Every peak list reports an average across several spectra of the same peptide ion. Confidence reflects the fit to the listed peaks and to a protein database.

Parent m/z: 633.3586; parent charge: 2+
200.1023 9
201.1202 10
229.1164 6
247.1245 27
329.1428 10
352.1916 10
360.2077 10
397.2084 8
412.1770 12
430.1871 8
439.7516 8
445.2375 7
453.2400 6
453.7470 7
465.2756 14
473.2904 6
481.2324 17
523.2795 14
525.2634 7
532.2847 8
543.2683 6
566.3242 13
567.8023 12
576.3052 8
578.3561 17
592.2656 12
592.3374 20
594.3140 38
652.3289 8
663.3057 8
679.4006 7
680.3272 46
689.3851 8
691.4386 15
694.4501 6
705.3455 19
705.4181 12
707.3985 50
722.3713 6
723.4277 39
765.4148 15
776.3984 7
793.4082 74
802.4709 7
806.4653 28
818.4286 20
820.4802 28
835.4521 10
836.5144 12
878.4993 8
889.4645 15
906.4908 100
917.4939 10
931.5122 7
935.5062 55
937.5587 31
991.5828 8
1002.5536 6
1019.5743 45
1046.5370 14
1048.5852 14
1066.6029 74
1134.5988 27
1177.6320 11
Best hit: AQETIHLLLDL, probability 0.99
Modified residues: none
Chemical formula: C57H96N14O18
Calculated mass: 1264.7027 Da
Explained intensity: 62%
Bond coverage: 9 of 10
Source protein: Sucrose synthase 2 (SUS1, P49036)
Stretches of unproven order: A1-Q2
Annotation:
906.4908: b8
793.4082: b7
1066.6029: y9
680.3272: b6
1019.5743: b9
723.4277: y6
937.5587: y8
1134.5988: b10
247.1245: y2
481.2324: internal-ETIH
765.4148: a7
889.4645: b8-NH3
465.2756: internal-TIHL
1048.5852: y9-H2O
836.5144: y7
705.4181: y6-H2O
567.8023: b10²⁺
412.1770: b4-H2O
1177.6320: y10-NH3
352.1916: internal-TIH
329.1428: b3
360.2077: y3
200.1023: b2
397.2084: b7²⁺
878.4993: a8
430.1871: b4
663.3057: b6-NH3
991.5828: a9
652.3289: a6
445.2375: b8-NH3²⁺
453.7470: b8²⁺
525.2634: b5-H2O
473.2904: y4
1002.5536: b9-NH3
229.1164: y2-H2O
543.2683: b5

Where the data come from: Species sampled: Zea mays. MS2 fragmentation method: CID.